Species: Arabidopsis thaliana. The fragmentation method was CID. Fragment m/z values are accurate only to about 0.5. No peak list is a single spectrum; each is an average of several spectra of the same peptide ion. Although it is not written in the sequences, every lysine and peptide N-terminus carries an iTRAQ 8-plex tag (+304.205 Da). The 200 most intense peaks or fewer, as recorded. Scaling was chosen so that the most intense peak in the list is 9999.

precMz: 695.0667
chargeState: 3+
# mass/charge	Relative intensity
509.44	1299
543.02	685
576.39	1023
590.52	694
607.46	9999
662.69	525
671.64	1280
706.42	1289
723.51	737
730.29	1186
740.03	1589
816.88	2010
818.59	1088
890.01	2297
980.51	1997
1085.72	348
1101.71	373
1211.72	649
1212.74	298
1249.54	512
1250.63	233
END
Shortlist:
- VATEINSTEQVVGK	0.90
Modified residues: only the fixed ones
Monoisotopic mass: 2082.1782 Da
Matched intensity: 56%
Bond coverage: 5 of 13
Residues the ladder does not order: V1-I5, N6-E9, V12-G13
Annotated peaks: 576.39 b3 or y8²⁺ | 590.52 y3-NH3 | 607.46 y3 | 706.42 y4 | 816.88 b13²⁺ | 818.59 b5 | 1249.54 b9 | 1250.63 b9 M+1